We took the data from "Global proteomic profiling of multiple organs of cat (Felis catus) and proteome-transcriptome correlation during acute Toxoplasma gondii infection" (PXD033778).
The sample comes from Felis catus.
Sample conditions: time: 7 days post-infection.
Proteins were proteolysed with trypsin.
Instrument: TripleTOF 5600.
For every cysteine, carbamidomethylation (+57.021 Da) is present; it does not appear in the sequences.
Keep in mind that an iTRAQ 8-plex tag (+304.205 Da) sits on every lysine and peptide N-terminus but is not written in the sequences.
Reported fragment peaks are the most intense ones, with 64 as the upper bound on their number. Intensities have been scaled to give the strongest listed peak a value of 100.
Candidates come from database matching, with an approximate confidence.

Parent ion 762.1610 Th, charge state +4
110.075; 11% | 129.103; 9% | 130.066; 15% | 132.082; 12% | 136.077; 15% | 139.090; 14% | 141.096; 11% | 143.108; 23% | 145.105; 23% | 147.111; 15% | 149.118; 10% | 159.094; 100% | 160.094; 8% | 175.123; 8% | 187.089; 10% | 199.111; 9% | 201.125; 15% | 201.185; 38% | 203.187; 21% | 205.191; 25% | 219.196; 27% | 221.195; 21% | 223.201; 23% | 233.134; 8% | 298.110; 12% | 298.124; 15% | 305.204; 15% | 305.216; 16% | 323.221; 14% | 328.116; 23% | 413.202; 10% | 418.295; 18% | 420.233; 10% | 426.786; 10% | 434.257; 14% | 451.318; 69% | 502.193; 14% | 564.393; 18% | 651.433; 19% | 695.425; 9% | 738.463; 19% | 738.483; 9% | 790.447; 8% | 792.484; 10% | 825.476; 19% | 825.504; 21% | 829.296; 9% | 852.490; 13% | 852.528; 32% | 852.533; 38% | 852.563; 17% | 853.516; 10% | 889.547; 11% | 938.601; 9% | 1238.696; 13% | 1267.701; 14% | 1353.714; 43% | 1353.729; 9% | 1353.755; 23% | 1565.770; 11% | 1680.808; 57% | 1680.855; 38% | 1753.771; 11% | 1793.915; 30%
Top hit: KDPTGMDPDDIWQLSSSLK [very high]
Mods: only the fixed ones
Monoisotopic mass: 3044.6257 Da
Precursor error: -3.5 ppm
Intensity explained: 34%
Cleavages seen: 11 of 18
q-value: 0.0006
Protein's organism: Felis catus
Precursor neutral mass: 3044.615 Da
Order not shown by the fragments: K1-D2, P3-M6, P8-D10, W12-Q13
Matched peaks:
159.094	immonium W
328.116	int DPD
451.318	y1
502.193	int PTGMD
564.393	y2
651.433	y3
738.463	y4
825.504	y5
852.533	b2
938.601	y6
1238.696	b6
1353.729	b7
1680.855	b10
1793.915	b11